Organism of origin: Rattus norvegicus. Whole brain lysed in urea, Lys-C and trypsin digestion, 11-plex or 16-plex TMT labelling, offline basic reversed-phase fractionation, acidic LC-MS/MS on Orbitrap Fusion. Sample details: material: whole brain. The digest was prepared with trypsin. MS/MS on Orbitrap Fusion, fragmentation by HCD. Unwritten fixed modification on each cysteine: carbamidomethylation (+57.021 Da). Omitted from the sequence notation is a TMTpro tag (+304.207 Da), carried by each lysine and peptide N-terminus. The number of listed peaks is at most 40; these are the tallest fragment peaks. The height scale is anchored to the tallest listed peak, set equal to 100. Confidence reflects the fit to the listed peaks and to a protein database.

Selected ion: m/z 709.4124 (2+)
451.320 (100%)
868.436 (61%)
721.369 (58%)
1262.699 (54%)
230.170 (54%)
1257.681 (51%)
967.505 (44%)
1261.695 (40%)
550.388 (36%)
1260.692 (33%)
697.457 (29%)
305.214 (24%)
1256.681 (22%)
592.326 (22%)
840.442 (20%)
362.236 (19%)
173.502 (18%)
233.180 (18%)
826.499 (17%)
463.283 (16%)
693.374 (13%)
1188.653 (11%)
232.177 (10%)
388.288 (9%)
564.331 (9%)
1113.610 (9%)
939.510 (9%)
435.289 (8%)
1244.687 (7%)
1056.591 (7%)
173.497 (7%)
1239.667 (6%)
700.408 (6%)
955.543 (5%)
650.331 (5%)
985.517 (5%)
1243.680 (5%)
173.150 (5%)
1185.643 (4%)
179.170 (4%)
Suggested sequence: GTEEFVK, almost certain
PTMs: only the fixed ones; Chemical formula: C52[13C]14H106N10[15N]4O19; Theoretical neutral mass: 1416.8110 Da; Intensity explained: 57%; Cleavages seen: 6 of 6; Protein: Sodium channel regulatory subunit beta-1 (Scn1b, Q00954); Position in protein: 63-69; Order not shown by the fragments: none
Peak assignments: 305.214 tag ion | 362.236 b1 | 435.289 a2 | 451.320 y1 | 463.283 b2 | 550.388 y2 | 564.331 a3 | 592.326 b3 | 693.374 a4 | 697.457 y3 | 700.408 p-H2O++ | 721.369 b4 | 826.499 y4 | 840.442 a5 | 868.436 b5 | 939.510 a6 | 955.543 y5 | 967.505 b6 | 1056.591 y6